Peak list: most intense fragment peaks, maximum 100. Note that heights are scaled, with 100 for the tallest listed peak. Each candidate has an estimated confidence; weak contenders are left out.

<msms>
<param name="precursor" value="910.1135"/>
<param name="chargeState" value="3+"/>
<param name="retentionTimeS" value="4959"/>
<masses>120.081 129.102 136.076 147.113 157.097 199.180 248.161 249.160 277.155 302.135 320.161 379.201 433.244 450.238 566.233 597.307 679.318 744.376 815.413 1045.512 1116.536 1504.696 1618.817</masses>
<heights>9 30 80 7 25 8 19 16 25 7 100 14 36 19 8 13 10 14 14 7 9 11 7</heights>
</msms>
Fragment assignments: imm(F) at 120.08, a(1) at 129.10, imm(Y) at 136.08, y(1) at 147.11, b(1) at 157.10, y(2) at 248.16, internal YL-CO at 249.16, internal YL at 277.16, internal TEA at 302.14, b(2) at 320.16, y(3) at 379.20, b(3) at 433.24, y(4) at 450.24, y(5) at 597.31, y(6) at 744.38, y(7) at 815.41, y(9) at 1045.51, y(10) at 1116.54, y(14) at 1504.70
Peptide call: (+43.01)-LYLINQGEHLGTTEATEAFFAMTK
Assignment confidence: 99%
Formula: C122H186N30O39S; Monoisotopic mass: 2727.3214 Da; Share of listed intensity explained: 93%; Backbone bonds with an ion: 13 of 23; From protein: Coatomer subunit gamma-1 (COPG1, Q9Y678); Protein's organism: Homo sapiens

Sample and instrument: Origin (species): Homo sapiens. The sample: clinical group: histologically normal; time: adult; material: monocytes; extract: basic reversed-phase peptide fractionation; method: basic reversed-phase fractionation, LTQ Orbitrap Elite; fraction: 02. Fragmentation type: HCD.